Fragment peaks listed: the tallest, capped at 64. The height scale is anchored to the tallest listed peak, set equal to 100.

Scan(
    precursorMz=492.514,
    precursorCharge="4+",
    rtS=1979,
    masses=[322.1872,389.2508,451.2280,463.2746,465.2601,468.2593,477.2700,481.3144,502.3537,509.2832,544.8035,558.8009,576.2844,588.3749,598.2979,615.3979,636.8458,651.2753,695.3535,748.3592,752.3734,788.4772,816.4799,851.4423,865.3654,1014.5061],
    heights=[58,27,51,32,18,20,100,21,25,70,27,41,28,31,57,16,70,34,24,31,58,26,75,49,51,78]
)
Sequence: RPPTGPPLHYVGPFEFR
Assignment confidence: 0.99
Monoisotopic mass: 1966.0214 Da
Cleavages seen: 9 of 16
Order not shown by the fragments: R1-G5, P6-L8, F16-R17
Peak labels: y2 = 322.1872, y3 = 451.2280, b9-H2O^2+ = 468.2593, b9^2+ = 477.2700, b5 = 509.2832, b10^2+ = 558.8009, y9^2+ = 576.2844, y4 = 598.2979, b12^2+ = 636.8458, y5 = 695.3535, y6 = 752.3734, a8 = 788.4772, b8 = 816.4799, y7 = 851.4423, y8 = 1014.5061

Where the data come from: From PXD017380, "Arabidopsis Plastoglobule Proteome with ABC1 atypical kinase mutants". Source species: Arabidopsis thaliana. Experimental condition: strain: Col-0; time: 2.5 weeks growth; medium: soil, 16 hour photoperiod. The protein sample was treated with trypsin for digestion. Instrument | Q Exactive.